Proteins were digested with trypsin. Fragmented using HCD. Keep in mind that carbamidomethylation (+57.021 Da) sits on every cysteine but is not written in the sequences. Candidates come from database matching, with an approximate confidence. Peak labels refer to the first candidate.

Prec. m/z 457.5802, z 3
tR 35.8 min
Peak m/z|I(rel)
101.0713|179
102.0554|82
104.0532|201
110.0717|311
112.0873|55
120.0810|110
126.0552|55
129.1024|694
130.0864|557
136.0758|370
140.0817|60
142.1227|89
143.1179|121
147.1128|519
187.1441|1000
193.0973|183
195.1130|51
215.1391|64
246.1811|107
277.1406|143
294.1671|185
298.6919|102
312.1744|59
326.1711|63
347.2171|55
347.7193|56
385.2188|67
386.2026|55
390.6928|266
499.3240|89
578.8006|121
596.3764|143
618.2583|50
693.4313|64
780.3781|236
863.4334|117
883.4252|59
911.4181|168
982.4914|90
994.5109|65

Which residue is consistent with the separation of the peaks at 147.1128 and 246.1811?
Gap of 99.0683 observed, consistent with residue mass 99.0684 for valine (V).

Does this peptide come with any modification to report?
Negative.

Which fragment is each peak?
mz,ion
102.0554,Imm-E
104.0532,Imm-M
110.0717,Imm-H
112.0873,Imm-R-NH3
129.1024,y1-H2O
130.0864,y1-NH3
136.0758,Imm-Y
147.1128,y1
187.1441,a2
195.1130,internal PP
215.1391,b2
246.1811,y2
294.1671,internal HR
386.2026,y9³⁺
578.8006,y9²⁺
618.2583,internal PPYEM
863.4334,y7
994.5109,b8

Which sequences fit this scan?
TIHRPPYEMVK (very high, 99%)